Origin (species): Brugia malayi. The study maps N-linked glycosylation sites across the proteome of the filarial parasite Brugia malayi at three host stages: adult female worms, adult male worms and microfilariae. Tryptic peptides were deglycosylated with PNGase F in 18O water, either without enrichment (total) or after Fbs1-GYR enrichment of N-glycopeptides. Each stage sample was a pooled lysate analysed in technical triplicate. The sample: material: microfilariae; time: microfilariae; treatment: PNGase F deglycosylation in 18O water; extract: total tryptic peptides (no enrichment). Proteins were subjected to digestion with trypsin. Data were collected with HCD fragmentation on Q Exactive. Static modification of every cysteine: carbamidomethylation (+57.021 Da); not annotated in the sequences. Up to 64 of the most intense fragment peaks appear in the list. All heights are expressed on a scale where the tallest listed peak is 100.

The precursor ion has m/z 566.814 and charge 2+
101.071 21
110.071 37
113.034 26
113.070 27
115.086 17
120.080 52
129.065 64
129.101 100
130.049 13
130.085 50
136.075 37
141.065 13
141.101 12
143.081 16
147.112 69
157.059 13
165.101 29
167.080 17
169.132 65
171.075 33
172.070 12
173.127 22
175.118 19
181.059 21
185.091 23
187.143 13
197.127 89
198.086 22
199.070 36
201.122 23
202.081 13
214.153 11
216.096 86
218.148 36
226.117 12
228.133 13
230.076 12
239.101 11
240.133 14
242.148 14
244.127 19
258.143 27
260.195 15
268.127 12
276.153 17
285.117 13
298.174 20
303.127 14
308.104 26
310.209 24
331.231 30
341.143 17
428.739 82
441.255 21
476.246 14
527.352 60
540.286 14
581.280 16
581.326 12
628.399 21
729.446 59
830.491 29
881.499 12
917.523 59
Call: TNSTTTPVIAK
Probability correct: 0.99
Modifications: none | Molecular formula: C48H85N13O18 | Calculated mass: 1131.6136 Da | Source protein: Cytochrome b5 (bma-cytb-5.2, A0A0K0JLT9) | Residues: 96-106 | Taxon: Brugia malayi | Measured neutral mass: 1131.613 Da | Order not fixed by the main ion series: T1-N2, P7-V8
Peak identities: 129.10 is y1-H2O, 216.10 is b2, 147.11 is y1, 527.35 is y5, 729.45 is y7, 917.52 is y9, 130.09 is y1-NH3, 218.15 is y2, 199.07 is b2-NH3, 331.23 is y3, 830.49 is y8, 310.21 is internal PVI, 201.12 is y2-NH3, 198.09 is b2-H2O, 628.40 is y6, 298.17 is internal TPV, 303.13 is b3, 285.12 is b3-H2O